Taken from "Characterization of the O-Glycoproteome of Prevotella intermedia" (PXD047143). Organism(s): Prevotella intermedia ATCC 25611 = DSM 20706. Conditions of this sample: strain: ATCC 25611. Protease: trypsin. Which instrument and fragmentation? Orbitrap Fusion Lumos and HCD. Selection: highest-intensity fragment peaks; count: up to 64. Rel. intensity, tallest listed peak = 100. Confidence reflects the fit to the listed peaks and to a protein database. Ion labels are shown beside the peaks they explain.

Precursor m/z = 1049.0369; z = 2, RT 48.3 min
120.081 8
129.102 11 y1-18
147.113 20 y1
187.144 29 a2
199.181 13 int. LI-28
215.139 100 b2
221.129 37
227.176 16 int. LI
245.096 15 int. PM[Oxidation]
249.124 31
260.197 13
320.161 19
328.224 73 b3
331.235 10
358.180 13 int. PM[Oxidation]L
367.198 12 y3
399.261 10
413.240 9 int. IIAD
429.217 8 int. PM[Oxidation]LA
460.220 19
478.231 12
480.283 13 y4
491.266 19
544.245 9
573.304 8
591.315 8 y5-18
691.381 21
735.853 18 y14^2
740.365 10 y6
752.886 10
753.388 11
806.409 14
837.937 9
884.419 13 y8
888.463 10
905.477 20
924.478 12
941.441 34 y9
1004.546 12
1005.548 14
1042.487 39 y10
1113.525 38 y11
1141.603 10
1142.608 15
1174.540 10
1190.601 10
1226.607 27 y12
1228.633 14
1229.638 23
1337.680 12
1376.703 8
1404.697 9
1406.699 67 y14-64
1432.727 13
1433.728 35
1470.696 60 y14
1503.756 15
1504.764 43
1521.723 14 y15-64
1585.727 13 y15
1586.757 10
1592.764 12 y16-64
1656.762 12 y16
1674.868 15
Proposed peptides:
- TLIIADPM[Oxidation]LATGGSMELGYK, probability 99%
Molecular formula: C92H153N21O30S2
Mass error: +2.8 ppm
Share of listed intensity explained: 55%
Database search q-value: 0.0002
Further peaks fit a co-eluting peptide: TFATGIAGFSHVVDSIC[Carbamidomethyl]AIK, charge 2, m/z 1047.54; its peaks: b2 249.124, y2 260.197, b3 320.161, y3 331.235, b5 478.231, y4 491.266, y6 691.381, y7 806.409, y8 905.477, y9 1004.546, y10 1141.603, y11 1228.633, y13 1432.727, y14 1503.756